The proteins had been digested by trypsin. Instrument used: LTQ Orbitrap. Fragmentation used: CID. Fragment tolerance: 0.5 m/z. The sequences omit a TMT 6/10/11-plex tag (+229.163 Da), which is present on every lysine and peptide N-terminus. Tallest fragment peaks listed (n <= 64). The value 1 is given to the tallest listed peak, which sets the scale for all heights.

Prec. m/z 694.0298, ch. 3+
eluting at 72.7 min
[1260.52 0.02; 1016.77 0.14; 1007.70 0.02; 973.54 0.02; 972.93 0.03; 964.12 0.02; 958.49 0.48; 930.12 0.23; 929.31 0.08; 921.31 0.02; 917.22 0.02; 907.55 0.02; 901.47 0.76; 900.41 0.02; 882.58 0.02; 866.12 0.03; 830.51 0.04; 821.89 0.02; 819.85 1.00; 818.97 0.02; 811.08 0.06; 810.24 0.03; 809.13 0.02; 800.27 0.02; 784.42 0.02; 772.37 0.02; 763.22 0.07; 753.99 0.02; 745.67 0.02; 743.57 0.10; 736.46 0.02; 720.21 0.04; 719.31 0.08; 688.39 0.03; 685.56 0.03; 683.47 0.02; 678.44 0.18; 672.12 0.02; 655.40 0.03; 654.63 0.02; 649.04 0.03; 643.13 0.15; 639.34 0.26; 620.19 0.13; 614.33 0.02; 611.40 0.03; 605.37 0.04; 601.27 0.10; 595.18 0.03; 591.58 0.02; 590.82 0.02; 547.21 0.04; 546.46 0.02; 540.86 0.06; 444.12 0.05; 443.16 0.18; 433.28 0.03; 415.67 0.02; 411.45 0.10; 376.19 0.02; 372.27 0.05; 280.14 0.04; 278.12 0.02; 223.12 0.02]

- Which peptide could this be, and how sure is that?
  SFKPDFGAESIYGGF [high, 99%]

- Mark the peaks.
  b11²⁺ 819.85, b12²⁺ or b4-NH3 901.47, b14²⁺ 958.49, y4 443.16, y6 643.13, b3²⁺ 411.45, b13²⁺ 929.31, b9²⁺ 719.31, y4 iso1 444.12, y3 280.14, y9 900.41, y2 223.12, y7 772.37

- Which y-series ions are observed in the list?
  y2, y3, y4, y6, y7 and y9.

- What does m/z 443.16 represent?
  m/z 443.16 is identified as y4, representing the last 4 residues (YGGF), charge 1+.

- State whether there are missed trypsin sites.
  None.